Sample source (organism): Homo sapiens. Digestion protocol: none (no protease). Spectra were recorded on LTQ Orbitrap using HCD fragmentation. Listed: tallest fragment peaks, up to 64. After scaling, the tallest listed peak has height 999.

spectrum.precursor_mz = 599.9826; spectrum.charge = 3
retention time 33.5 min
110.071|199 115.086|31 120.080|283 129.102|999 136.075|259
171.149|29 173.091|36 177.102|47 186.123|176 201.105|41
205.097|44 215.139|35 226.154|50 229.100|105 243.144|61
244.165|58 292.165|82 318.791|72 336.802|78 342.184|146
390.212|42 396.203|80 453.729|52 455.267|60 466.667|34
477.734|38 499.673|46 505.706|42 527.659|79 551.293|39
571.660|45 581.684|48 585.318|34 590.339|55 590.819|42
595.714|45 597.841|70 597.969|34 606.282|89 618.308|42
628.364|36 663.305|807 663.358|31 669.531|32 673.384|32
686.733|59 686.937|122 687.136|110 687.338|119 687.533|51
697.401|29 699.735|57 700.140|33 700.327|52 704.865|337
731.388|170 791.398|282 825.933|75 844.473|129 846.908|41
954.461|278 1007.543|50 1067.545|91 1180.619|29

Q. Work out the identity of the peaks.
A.
120.080  imm F
136.075  imm Y
177.102  a2
186.123  int(GK)
201.105  int(PM-CO)
205.097  b2
226.154  int(KP)
229.100  int(PM)
243.144  int(GGK)
292.165  int(YK)
342.184  int(PMI)
390.212  b4
396.203  y8^2
455.267  int(PMII)
477.734  y9^2
590.819  y11^2
606.282  y6
618.308  b6
663.305  y7
704.865  y13^2
731.388  b7
791.398  y8
825.933  y16^2
844.473  b8
954.461  y9
1007.543  b9
1067.545  y10
1180.619  y11

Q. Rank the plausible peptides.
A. FGGKPMIIYKGGTSREG [firm]

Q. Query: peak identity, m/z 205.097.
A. The signal at m/z 205.097 corresponds to b2, namely the first 2 residues (FG), charge 1+.

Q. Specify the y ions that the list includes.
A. y6, y7, y8, y9, y10, y11, y13 and y16.

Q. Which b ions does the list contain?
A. b2, b4, b6, b7, b8 and b9.

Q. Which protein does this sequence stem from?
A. Gelsolin (GSN, P06396), residues 539 to 555.